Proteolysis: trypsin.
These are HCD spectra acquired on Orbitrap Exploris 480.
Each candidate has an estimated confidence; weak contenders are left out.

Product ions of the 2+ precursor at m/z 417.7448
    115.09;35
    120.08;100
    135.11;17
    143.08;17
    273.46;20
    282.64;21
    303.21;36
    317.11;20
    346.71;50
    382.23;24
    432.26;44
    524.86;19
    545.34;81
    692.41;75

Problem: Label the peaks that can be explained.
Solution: y2 +KR at 303.21; y3 +E at 432.26; y4 +L at 545.34; y5 +F at 692.41; y5 2+ at 346.71; y6 2+ +A at 382.23; b2 +AA at 143.08; a2 at 115.09; imm F at 120.08

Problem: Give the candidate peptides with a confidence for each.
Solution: AAFLEKR 0.99

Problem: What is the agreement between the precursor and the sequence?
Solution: Using the theoretical m/z of 417.7452, one obtains an error of -1.1 ppm.

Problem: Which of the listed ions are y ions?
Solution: y2, y3, y4, y5 and y6.

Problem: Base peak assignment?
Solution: m/z 120.08 represents imm F, namely the immonium ion of phenylalanine.